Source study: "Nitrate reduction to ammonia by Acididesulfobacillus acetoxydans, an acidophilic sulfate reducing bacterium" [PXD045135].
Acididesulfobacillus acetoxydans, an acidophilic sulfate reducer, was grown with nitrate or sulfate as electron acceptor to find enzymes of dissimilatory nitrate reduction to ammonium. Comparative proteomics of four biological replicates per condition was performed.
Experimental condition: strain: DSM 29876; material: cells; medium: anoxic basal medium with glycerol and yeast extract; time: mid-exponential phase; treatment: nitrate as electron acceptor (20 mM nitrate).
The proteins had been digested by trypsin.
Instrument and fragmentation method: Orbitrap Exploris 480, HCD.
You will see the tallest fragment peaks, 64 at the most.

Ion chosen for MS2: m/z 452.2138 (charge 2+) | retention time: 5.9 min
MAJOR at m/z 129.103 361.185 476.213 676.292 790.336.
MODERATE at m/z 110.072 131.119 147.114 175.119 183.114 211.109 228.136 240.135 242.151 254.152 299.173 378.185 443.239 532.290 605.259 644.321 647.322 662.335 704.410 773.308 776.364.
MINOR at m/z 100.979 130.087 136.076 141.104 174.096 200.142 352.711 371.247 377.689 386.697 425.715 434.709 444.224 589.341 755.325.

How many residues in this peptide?
It contains 8 residues.

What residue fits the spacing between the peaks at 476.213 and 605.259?
The spacing comes out at 129.046. That corresponds to glutamate (E), residue mass 129.043.

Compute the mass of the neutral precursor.
That works out to 902.413 Da: (m/z − 1.00728) × 2.

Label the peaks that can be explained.
175.119 y1, 200.142 a2, 211.109 b2-NH3, 228.136 b2, 299.173 b3, 361.185 y3, 476.213 y4, 605.259 y5, 676.292 y6, 773.308 y7-NH3, 790.336 y7

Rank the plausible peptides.
LNAEDGER
Confidence: near certain, 99%

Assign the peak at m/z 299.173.
The signal at m/z 299.173 is annotated b3: the first 3 residues (LNA), charge 1+.

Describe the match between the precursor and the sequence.
The calculated m/z equals 452.2120; accordingly, the error equals +4.1 ppm.

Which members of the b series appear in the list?
b2 and b3.

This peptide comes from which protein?
Uncharacterized protein (DEACI_4037, A0A8S0WRC4), residues 18 to 25.